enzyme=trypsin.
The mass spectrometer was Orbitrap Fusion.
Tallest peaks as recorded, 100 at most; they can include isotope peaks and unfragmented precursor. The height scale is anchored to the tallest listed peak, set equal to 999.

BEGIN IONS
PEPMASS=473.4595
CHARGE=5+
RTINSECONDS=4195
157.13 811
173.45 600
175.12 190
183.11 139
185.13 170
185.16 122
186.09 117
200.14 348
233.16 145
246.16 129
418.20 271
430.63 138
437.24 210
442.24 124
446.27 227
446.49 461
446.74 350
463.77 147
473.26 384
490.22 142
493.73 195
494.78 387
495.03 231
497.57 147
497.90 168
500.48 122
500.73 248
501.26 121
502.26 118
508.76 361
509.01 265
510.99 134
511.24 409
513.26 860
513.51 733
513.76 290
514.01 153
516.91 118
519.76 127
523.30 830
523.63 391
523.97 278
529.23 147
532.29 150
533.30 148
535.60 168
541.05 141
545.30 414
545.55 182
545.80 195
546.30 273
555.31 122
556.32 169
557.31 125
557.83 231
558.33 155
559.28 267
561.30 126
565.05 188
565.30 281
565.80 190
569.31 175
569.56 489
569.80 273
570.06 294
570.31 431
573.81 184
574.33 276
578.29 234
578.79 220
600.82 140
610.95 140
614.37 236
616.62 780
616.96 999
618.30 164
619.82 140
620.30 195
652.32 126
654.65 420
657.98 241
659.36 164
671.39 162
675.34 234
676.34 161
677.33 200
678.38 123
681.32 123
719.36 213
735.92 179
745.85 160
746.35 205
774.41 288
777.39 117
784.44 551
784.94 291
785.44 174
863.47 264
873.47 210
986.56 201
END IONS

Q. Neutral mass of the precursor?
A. By the relation M = (m/z − 1.00728) × 5, M is 2362.261 Da.

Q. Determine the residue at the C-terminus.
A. Arginine (R).

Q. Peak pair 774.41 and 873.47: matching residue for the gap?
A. The gap is 99.06, which matches valine (V), residue mass 99.07.

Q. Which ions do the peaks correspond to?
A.
m/z 175.12: y1
m/z 418.20: y3
m/z 546.30: y4
m/z 675.34: y5
m/z 774.41: y6
m/z 873.47: y7
m/z 437.24: y7²⁺
m/z 986.56: y8
m/z 557.83: y9²⁺
m/z 614.37: y10²⁺
m/z 671.39: y11²⁺
m/z 735.92: y12²⁺
m/z 784.44: y13²⁺
m/z 523.30: y13³⁺
m/z 863.47: y15²⁺
m/z 659.36: y17³⁺
m/z 186.09: b2
m/z 620.30: b6-H2O
m/z 677.33: b7-H2O
m/z 523.63: y13³⁺+i
m/z 523.97: y13³⁺+2i
m/z 558.33: y9²⁺+i
m/z 676.34: y5+i
m/z 784.94: y13²⁺+i
m/z 785.44: y13²⁺+2i

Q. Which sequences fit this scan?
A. {"ANTTHIGTPENIKIVVEKNER": "very high"}

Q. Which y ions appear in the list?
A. y1, y3, y4, y5, y6, y7, y8, y9, y10, y11, y12, y13, y15 and y17.

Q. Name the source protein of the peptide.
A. Glucose-1-phosphate adenylyltransferase (glgD, A0A3E2VR19, Enterocloster citroniae), residues 350 to 370; the same sequence is also encoded elsewhere (other genes: 2).

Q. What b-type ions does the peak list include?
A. b2.

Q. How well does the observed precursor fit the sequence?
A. We calculate m/z 473.4594, so the error is +0.3 ppm.